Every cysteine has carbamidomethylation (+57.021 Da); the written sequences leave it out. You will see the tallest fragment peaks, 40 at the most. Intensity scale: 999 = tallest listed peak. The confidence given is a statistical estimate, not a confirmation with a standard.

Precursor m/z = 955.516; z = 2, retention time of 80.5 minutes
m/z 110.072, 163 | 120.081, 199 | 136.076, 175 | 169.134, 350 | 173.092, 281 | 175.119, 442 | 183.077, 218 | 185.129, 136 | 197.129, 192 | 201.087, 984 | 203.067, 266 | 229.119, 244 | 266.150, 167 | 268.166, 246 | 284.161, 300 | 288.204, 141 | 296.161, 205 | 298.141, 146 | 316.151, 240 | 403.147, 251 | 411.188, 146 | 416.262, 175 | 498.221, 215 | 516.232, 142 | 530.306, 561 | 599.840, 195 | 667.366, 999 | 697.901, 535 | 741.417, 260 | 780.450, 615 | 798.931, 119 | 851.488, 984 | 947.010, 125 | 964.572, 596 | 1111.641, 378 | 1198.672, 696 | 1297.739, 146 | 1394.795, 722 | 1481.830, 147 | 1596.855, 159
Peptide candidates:
  EAIDSPVSFLALHNQIR (prob. 99%)
Modifications: none
Chemical formula: C85H136N24O26
Bonds covered: 15 of 16
Source protein: Regulator of nonsense transcripts 1 (UPF1, Q92900)
Position in protein: 561-577
Observed mass: 1909.017 Da
What each peak is: 110.072 (Imm-H) | 120.081 (Imm-F) | 169.134 (internal PV-CO) | 173.092 (a2) | 175.119 (y1) | 183.077 (b2-H2O) | 185.129 (internal AI) | 197.129 (internal PV) | 201.087 (b2) | 203.067 (internal DS) | 229.119 (internal ID) | 266.150 (internal SPV-H2O) | 284.161 (internal SPV) | 288.204 (y2) | 296.161 (b3-H2O) | 298.141 (internal IDS-H2O) | 316.151 (internal IDS) | 411.188 (b4-H2O) | 416.262 (y3) | 498.221 (b5-H2O) | 516.232 (b5) | 530.306 (y4) | 599.840 (y10^2) | 667.366 (y5) | 697.901 (y12^2) | 741.417 (y13^2) | 780.450 (y6) | 798.931 (y14^2) | 851.488 (y7) | 964.572 (y8) | 1111.641 (y9) | 1198.672 (y10) | 1297.739 (y11) | 1394.795 (y12) | 1481.830 (y13) | 1596.855 (y14)

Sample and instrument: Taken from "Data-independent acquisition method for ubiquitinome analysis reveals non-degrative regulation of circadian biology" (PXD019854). Taxonomy: Homo sapiens. Sample details: strain: U2OS; material: cells; treatment: MG132 (proteasome inhibitor); dose: 10 µM; time: 4 h; medium: DMEM with 10% fetal bovine serum; extract: diGly (K-ε-GG) antibody enrichment; fraction: pool P1. Cleavage enzyme: trypsin. Acquired on Q Exactive with HCD.